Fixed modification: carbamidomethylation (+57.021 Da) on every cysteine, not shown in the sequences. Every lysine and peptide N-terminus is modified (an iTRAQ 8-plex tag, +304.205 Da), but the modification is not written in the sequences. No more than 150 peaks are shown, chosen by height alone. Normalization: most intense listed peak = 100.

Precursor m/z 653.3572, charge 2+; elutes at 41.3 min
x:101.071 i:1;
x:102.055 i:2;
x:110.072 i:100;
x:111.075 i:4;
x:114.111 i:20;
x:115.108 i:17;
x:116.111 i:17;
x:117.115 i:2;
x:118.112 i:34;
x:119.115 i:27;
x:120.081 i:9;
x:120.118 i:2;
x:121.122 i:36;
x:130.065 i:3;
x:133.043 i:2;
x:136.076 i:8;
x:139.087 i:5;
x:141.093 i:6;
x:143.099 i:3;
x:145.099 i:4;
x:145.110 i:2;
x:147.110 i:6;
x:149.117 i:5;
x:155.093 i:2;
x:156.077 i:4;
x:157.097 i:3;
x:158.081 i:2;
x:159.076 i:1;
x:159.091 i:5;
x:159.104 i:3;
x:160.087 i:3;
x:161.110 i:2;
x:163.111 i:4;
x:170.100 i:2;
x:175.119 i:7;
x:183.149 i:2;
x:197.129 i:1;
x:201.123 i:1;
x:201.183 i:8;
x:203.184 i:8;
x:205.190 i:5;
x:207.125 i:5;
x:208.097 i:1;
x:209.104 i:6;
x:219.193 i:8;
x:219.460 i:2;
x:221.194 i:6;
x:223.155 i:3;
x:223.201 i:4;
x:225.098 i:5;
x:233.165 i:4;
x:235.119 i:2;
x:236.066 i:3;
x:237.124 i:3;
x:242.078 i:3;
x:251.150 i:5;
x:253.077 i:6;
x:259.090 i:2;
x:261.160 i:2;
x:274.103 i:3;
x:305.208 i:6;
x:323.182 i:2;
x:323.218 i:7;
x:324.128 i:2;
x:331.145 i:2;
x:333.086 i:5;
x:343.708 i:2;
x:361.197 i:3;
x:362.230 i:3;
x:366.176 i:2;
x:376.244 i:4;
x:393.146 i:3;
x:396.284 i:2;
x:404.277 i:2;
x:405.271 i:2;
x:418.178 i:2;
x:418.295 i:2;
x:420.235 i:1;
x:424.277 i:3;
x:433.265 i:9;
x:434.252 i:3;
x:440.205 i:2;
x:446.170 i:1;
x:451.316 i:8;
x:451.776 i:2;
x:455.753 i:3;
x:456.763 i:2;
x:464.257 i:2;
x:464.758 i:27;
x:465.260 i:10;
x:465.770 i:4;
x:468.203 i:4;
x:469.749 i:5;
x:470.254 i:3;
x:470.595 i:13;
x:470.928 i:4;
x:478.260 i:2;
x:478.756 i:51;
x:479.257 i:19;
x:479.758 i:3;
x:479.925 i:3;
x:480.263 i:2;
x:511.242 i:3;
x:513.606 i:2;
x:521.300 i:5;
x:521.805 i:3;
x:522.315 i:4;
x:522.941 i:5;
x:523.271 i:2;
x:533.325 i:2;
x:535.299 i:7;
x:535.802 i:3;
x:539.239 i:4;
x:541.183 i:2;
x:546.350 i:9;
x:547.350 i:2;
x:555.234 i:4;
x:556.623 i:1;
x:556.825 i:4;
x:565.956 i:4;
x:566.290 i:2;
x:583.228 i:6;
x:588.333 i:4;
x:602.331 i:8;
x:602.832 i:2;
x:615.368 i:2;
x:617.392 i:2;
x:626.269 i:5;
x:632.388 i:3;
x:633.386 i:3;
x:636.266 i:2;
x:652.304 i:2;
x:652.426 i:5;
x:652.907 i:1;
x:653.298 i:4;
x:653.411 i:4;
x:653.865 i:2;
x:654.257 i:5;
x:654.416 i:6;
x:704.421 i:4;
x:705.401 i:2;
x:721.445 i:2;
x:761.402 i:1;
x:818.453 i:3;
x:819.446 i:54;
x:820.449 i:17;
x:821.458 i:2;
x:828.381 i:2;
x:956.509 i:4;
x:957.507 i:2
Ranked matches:
1) GAISADHLFA	0.98
Modified residues: only the fixed ones; Elemental formula: C52[13C]7H92N15[15N]O17; Calculated monoisotopic mass: 1304.7032 Da; Matched intensity: 54%; Bond coverage: 8 of 9; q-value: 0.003; From protein: Spz1 (G5CJW3); Organism: Penaeus vannamei; Residues the ladder does not order: F9-A10
Peak annotations: y2 at 237.12; b1 at 362.23; b2 at 433.27; b3 at 546.35; b4 at 633.39; b5 at 704.42; b6 at 819.45; b7 at 956.51; b7^2 at 478.76; b8^2 at 535.30; b4-H2O at 615.37; b7-H2O^2 at 469.75; a2 at 405.27; int. SA at 159.08; int. IS at 201.12; int. HL-CO at 223.16; int. LF-CO at 233.17; int. HL at 251.15; int. LF at 261.16; int. SAD at 274.10; int. ADH at 324.13; int. DHL at 366.18; imm H at 110.07; reporter at 114.11; reporter at 115.11; reporter at 116.11; reporter at 117.12; reporter at 118.11; reporter at 119.12; reporter at 120.12; reporter at 121.12; imm H 13C at 111.08; b7-H2O^2 13C at 470.25; b7^2 13C at 479.26; b7^2 13C2 at 479.76; b7^2 13C3 at 480.26; b8^2 13C at 535.80; b3 13C at 547.35; b6 13C at 820.45; b6 13C2 at 821.46; b7 13C at 957.51

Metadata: The origin of the sample is Penaeus vannamei. Conditions of this sample: material: hepatopancreas; treatment: white spot syndrome virus infection; time: 12 h post infection. Enzyme: trypsin. Recorded on Q Exactive HF.